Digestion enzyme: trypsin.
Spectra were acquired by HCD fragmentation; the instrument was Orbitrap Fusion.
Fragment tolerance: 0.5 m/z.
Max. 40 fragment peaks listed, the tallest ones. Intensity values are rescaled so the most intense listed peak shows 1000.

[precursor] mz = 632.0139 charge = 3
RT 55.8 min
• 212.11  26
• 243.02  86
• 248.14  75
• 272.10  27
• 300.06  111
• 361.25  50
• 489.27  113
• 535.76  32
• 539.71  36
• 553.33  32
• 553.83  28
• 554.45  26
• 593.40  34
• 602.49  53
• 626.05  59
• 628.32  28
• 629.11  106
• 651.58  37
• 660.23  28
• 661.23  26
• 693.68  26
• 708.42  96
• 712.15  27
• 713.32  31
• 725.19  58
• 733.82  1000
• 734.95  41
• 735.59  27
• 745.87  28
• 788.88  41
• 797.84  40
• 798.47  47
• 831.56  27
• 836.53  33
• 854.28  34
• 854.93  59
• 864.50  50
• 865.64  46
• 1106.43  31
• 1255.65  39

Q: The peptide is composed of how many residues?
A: Residue count: 17.

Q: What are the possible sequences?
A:
#1 GELEPIADRPVDIQLTK: 99%

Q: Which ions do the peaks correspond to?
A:
248.14: y2+
361.25: y3+
489.27: y4+
602.49: y5+
535.76: y9++
1255.65: y11+
628.32: y11++
733.82: y13++
797.84: y14++
854.93: y15++
300.06: b3+
539.71: b10++
788.88: y14-H2O++
272.10: a3+